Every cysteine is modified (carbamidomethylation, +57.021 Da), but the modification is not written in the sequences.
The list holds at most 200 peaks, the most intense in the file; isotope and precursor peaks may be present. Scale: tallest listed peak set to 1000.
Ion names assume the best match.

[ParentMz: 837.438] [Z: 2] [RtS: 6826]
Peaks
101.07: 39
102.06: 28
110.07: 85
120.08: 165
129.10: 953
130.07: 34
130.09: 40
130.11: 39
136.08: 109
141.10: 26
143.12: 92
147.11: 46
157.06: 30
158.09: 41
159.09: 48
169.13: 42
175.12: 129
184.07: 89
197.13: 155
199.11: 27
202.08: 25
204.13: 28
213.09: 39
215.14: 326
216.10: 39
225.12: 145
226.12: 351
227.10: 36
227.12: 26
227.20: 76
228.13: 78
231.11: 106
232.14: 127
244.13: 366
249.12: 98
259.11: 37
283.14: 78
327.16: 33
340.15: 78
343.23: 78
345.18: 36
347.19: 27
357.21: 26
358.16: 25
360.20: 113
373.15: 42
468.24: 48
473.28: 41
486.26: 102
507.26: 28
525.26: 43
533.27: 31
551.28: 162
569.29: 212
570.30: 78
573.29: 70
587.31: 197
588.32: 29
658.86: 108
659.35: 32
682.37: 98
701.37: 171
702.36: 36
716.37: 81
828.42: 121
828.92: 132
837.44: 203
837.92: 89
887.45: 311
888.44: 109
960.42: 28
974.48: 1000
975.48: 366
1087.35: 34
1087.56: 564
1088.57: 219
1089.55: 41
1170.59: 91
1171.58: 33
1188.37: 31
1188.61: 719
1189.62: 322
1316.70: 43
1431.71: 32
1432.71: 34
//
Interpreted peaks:
175.12 → y1 +R
232.14 → y2 +G
360.20 → y3 +Q
473.28 → y4 +L
701.37 → y6 +NN
887.45 → y7 +W
974.48 → y8 +S
1188.61 → y10 +TI
1316.70 → y11 +K
658.86 → y11(2+)
716.37 → y12(2+) +D
358.16 → b3 +ELD
486.26 → b4 +K
587.31 → b5 +T
158.09 → y1-NH3
1170.59 → y10-H2O
225.12 → b2-H2O
340.15 → b3-H2O
468.24 → b4-H2O
569.29 → b5-H2O
682.37 → b6-H2O
102.06 → a1
215.14 → a2
828.42 → precursor-H2O(2+)
837.44 → precursor(2+)
228.13 → NL internal
244.13 → DK internal
327.16 → DKT-H2O internal
343.23 → KTI internal
345.18 → DKT internal
357.21 → LDK internal
101.07 → imm Q
159.09 → imm W
570.30 → b5-H2O M+1
588.32 → b5 M+1
659.35 → y11(2+) M+1
702.36 → y6 M+1
828.92 → precursor-H2O(2+) M+1
975.48 → y8 M+1
1189.62 → y10 M+1
Suggested sequence: ELDKTISWNNLQGR 99%
Modified residues: none
Theoretical neutral mass: 1672.8533 Da
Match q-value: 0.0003
Measured neutral mass: 1672.861 Da
Residues whose order the peaks leave open: E1-L2

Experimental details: The biological source of the sample is Canis lupus familiaris. Proteins were subjected to digestion with trypsin. Acquired on Q Exactive.